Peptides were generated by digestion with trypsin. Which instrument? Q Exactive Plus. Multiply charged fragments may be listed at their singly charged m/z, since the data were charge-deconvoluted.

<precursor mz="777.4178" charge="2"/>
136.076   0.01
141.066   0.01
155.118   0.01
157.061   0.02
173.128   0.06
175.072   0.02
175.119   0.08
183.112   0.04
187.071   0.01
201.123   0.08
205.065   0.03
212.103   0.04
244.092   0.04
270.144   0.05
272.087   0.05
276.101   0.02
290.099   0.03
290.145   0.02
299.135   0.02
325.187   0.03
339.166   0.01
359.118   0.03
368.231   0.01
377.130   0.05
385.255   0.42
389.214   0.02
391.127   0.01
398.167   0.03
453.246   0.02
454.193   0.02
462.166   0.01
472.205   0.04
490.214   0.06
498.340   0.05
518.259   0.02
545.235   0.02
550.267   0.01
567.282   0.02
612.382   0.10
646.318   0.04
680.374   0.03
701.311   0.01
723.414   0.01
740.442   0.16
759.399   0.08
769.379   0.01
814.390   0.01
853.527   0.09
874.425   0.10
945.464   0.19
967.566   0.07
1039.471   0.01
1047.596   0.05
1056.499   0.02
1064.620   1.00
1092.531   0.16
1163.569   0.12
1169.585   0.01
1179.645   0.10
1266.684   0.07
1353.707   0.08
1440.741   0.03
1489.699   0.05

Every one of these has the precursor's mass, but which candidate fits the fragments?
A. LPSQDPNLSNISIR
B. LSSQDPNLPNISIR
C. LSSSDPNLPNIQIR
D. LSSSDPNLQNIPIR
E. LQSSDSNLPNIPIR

D, that is, LSSSDPNLQNIPIR. Count of matched b and y ions: 2 for A, 5 for B, 13 for C, 18 for D and 7 for E.

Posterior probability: 0.99
Labelled peaks:
1064.620: y9
385.255: y3
740.442: y6
1179.645: y10
612.382: y5
853.527: y7
1353.707: y12
175.119: y1
201.123: b2
967.566: y8
1266.684: y11
173.128: a2
490.214: b5
1047.596: y9-NH3
498.340: y4
270.144: b3-H2O
272.087: int(SSD-H2O)
377.130: int(SSSD)
183.112: b2-H2O
472.205: b5-H2O
212.103: int(PN)
680.374: int(PNLQNI)
1440.741: y13
325.187: int(PNL)
290.099: int(SSD)
157.061: int(SS-H2O)
453.246: int(PNLQ)
175.072: int(SS)
1056.499: b10
814.390: b8
723.414: y6-NH3
368.231: y3-NH3
1039.471: b10-NH3
1169.585: b11
701.311: b7